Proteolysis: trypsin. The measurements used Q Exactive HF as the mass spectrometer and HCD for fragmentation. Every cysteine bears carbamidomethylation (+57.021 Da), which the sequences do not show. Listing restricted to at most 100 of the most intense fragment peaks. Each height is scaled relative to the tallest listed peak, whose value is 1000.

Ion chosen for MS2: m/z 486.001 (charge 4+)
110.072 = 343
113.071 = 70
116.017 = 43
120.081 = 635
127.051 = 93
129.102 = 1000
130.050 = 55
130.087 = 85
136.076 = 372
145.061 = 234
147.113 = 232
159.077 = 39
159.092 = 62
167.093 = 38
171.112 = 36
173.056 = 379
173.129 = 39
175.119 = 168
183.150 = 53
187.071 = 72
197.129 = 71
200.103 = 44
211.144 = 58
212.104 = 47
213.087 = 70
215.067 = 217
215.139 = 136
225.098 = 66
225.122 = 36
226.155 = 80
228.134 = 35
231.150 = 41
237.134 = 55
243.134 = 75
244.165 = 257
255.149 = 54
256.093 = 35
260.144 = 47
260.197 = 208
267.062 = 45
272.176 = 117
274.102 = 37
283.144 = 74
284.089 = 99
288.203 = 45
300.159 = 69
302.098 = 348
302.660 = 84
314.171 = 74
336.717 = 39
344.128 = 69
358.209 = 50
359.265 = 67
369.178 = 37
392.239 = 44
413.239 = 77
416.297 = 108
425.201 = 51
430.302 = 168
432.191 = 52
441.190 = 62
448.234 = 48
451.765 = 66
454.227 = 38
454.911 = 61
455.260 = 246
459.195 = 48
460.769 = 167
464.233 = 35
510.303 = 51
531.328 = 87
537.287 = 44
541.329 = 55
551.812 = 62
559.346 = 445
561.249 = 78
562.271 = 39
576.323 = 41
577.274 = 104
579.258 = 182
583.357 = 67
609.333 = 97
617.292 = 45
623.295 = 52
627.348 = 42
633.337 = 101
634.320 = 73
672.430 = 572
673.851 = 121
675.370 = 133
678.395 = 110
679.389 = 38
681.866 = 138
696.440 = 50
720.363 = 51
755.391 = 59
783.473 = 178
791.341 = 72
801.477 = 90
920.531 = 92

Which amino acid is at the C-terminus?
K, that is, lysine.

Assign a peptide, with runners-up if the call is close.
DGMKFPDMVHSLKPNPK
Conf.: 99%
Alternative assignments: n/a

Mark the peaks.
147.113 y1
244.165 y2
358.209 y3
455.260 y4
228.134 y4^2
583.357 y5
696.440 y6
783.473 y7
392.239 y7^2
920.531 y8
460.769 y8^2
510.303 y9^2
633.337 y11^2
681.866 y12^2
454.911 y12^3
755.391 y13^2
173.056 b2
432.191 b4
579.258 b5
791.341 b7
129.102 y1-H2O
130.087 y1-NH3
226.155 y2-H2O
451.765 y8-H2O^2
561.249 b5-H2O
145.061 a2
344.128 int(PDM)
464.233 int(GMKF)
110.072 H immonium
120.081 F immonium

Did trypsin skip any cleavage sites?
1 (after K4).

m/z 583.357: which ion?
m/z: 583.357 | Ion: y5 | Description: the last 5 residues (KPNPK), charge 1+